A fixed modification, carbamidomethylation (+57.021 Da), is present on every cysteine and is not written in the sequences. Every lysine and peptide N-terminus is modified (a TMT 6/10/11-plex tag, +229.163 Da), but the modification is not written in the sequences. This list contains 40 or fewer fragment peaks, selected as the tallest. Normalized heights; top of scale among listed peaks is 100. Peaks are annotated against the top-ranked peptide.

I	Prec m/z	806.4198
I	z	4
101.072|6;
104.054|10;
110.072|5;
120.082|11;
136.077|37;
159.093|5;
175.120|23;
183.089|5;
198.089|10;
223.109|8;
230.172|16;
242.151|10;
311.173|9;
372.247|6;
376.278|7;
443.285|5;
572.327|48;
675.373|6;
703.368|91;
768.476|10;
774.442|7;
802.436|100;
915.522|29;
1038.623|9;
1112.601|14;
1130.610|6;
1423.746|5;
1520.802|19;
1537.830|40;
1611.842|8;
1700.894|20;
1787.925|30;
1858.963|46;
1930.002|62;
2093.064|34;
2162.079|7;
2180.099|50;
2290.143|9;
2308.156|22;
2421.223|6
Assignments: 101.072 -> imm. Q | 104.054 -> imm. M | 136.077 -> imm. Y | 159.093 -> imm. W | 175.120 -> y1 | 230.172 -> intact tag | 242.151 -> internal-IQ | 372.247 -> b2 | 443.285 -> b3 | 572.327 -> b4 | 675.373 -> a5 | 703.368 -> b5 | 768.476 -> y8 | 774.442 -> a6 | 802.436 -> b6 | 915.522 -> b7 | 1038.623 -> y10 | 1112.601 -> b9-H2O | 1130.610 -> b9 | 1423.746 -> y13-NH3 | 1520.802 -> y14-NH3 | 1537.830 -> y14 | 1611.842 -> prec^2 | 1700.894 -> y15 | 1787.925 -> y16 | 1858.963 -> y17 | 1930.002 -> y18 | 2093.064 -> y19 | 2162.079 -> y20-H2O | 2180.099 -> y20 | 2290.143 -> y21-H2O | 2308.156 -> y21 | 2421.223 -> y22
Best hit: AAAEMVIQSYAASYPWSENRGPAIAIAR
Estimated probability: 99%
Error: +0.2 ppm; Backbone bonds with an ion: 16 of 27; Protein match: CDP-glucose 4,6-dehydratase (rfbG, Q0K7P9); Measured neutral mass: 3221.650 Da; Order taken from the database: A1-A2, P15-E18, N19-R20, G21-A27

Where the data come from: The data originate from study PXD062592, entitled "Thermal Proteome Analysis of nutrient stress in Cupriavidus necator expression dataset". Derived from Cupriavidus necator H16. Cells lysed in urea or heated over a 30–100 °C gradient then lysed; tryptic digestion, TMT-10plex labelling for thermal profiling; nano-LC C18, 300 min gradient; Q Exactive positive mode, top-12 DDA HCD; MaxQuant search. The sample: strain: H16; material: cells. Protein digestion was performed with trypsin. The peptides were measured on Q Exactive. Note that fragments of known charge are reported as if singly charged.